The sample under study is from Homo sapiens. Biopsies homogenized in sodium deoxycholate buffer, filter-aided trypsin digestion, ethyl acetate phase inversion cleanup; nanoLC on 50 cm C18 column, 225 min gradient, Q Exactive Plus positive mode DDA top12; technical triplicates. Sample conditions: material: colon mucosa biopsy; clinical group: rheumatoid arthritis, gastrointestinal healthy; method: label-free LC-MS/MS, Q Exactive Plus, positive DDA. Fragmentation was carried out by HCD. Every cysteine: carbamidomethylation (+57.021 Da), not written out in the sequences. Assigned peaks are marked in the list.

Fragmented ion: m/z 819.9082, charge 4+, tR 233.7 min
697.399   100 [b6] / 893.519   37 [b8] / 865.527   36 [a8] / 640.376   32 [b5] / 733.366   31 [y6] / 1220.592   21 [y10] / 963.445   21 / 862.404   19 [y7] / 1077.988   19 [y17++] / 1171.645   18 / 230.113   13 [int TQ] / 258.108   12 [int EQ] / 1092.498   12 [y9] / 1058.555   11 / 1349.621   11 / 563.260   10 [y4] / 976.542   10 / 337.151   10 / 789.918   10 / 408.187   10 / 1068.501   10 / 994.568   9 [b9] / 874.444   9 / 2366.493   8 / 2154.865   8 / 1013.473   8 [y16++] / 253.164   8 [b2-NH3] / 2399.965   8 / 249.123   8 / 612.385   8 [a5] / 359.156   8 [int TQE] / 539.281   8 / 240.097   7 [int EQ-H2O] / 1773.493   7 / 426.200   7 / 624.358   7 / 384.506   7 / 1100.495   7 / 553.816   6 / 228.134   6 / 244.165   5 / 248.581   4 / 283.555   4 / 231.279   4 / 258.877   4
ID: LREQLGPVTQEFWDN[Deamidated]LEKETEGLRQEM
Confidence: about even
Could also be: LREQLGPVTQEFWDNLEKETEGLRQEM isolated at M+1, about even
Either deamidation, or the instrument picked a heavier isotope.
Source protein: Apolipoprotein A-I (APOA1, P02647) | Position in protein: 84-110 | Neutral mass: 3275.604 Da